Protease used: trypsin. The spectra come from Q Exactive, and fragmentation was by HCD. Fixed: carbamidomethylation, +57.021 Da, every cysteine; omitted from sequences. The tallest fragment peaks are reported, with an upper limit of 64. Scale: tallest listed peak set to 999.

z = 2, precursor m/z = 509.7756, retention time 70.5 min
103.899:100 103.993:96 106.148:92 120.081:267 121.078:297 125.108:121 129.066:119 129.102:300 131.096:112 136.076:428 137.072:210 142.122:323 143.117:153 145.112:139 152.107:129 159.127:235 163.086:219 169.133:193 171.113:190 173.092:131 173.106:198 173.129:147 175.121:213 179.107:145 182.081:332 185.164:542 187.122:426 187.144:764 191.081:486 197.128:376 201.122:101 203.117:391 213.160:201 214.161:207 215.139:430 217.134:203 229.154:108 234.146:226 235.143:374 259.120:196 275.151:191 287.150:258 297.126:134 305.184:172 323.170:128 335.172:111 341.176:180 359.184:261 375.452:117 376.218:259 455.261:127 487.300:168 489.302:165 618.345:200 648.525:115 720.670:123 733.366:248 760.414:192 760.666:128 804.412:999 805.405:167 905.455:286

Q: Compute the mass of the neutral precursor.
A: M = (m/z − 1.00728) × 2 = 1017.537 Da.

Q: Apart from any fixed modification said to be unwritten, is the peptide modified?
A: No, nothing to report.

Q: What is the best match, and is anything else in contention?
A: LTADEIAASK
Conf.: 99%
Not ruled out: nothing close

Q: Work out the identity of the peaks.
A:
ion	m/z
y1-H2O	129.102
a2	187.144
b2-H2O	197.128
b2	215.139
y2	234.146
y3	305.184
y4	376.218
y5	489.302
y6	618.345
y7	733.366
y8	804.412
y9	905.455

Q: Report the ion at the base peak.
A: That's y8 at m/z 804.412, in other words the last 8 residues (ADEIAASK), charge 1+.